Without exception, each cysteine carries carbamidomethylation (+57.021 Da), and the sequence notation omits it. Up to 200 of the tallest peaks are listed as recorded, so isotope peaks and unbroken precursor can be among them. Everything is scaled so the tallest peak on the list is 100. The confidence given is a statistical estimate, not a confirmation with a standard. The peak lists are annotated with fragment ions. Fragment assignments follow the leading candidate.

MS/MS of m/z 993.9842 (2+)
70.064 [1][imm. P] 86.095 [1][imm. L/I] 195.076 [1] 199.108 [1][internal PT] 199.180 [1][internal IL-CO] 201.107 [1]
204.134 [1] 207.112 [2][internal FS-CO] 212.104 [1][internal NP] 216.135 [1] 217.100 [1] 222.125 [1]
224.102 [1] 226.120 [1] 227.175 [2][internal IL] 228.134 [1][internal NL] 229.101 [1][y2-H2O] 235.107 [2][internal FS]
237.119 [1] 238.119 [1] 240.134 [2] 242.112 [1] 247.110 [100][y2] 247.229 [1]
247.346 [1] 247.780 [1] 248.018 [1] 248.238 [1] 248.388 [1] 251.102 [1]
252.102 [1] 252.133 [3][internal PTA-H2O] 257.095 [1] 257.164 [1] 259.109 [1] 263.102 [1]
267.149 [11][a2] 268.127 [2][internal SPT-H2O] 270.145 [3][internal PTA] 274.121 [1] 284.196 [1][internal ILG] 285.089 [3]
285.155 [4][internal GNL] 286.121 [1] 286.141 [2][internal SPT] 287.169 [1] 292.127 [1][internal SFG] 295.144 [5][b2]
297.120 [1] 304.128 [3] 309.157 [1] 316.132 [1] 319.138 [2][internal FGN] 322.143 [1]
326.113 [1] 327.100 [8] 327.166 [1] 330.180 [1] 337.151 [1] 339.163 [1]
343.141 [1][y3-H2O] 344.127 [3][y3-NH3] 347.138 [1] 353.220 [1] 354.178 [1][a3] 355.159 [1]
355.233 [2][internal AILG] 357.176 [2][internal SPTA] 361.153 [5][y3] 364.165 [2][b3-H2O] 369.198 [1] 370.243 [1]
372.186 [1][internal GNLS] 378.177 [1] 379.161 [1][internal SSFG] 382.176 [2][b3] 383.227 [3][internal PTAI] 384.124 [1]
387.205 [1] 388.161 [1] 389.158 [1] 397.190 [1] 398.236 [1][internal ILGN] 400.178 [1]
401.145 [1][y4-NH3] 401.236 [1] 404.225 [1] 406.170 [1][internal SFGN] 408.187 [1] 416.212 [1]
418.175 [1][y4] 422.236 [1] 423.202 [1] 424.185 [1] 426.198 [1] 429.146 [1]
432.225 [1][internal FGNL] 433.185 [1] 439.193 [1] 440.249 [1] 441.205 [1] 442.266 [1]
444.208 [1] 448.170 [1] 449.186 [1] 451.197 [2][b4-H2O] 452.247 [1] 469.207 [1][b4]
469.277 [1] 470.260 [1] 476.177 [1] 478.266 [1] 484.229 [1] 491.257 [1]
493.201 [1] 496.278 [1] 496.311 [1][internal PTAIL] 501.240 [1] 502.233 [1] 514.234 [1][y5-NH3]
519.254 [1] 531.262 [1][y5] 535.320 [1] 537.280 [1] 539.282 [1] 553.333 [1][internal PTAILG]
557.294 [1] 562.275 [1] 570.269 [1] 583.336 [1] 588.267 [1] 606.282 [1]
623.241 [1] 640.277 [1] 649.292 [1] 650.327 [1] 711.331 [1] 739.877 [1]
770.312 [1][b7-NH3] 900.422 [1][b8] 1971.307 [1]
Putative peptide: FFSSFGNLSSPTAILGNPM - 90%
Modified residues: none | Calculated mass: 1985.9557 Da | Backbone bonds with an ion: 8 of 18 | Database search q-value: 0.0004 | Order not fixed by the main ion series: F5-L8, S9-I14, P18-M19

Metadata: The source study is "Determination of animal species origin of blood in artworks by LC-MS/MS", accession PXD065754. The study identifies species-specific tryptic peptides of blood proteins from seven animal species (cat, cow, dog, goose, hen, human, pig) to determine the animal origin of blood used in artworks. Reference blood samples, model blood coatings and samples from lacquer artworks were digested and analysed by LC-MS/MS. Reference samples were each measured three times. Conditions of this sample: extract: tryptic peptide digest. Digestion of the proteins employed trypsin. Instrument | timsTOF HT.